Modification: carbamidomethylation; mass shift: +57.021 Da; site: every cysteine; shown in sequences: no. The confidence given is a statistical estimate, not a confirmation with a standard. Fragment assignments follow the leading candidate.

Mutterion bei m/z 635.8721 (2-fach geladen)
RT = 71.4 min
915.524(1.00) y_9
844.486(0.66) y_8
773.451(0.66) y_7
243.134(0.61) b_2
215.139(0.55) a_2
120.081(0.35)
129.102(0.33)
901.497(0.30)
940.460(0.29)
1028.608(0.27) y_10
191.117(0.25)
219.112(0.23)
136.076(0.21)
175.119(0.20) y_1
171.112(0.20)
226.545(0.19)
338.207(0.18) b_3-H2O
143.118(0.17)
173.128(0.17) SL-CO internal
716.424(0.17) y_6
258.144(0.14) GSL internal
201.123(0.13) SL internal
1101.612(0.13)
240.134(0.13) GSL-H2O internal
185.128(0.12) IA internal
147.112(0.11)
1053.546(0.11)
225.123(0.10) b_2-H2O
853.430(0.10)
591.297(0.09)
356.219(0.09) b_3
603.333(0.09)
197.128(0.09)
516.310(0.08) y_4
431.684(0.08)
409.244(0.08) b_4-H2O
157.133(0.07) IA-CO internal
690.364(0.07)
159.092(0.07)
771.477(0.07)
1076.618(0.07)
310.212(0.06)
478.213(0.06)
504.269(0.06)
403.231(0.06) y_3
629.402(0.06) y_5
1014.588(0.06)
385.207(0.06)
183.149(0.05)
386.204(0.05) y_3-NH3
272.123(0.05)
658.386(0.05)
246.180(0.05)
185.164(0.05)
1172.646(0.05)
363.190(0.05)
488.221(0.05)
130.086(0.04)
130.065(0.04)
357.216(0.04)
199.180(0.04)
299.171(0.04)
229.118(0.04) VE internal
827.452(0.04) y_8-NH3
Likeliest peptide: ELIAAGSLIVER, 0.99
Modifications: none
Calculated mass: 1269.7293 Da
Error: +0.3 ppm
Share of listed intensity explained: 56%
Bonds covered: 9 of 11
Protein match: Replicative DNA helicase (Ferpe_0238, H9UA44)
Position in protein: 111-122
Organism: Fervidobacterium pennivorans
Residues whose order the peaks leave open: E1-L2, V10-E11
Further peaks fit a co-eluting peptide: AFISYVIDSEK (2+, m/z 636.33): 147.112 y_1, 219.112 b_2, 363.190 y_3, 478.213 y_4, 591.297 y_5, 690.364 y_6, 853.430 y_7, 940.460 y_8, 1053.546 y_9

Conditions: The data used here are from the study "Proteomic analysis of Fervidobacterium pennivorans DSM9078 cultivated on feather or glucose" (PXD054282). The sample originates from Fervidobacterium pennivorans DSM 9078. The sample: strain: DSM 9078; genome: CP003260. The digestion used trypsin. The peptides were measured on Orbitrap Exploris 480.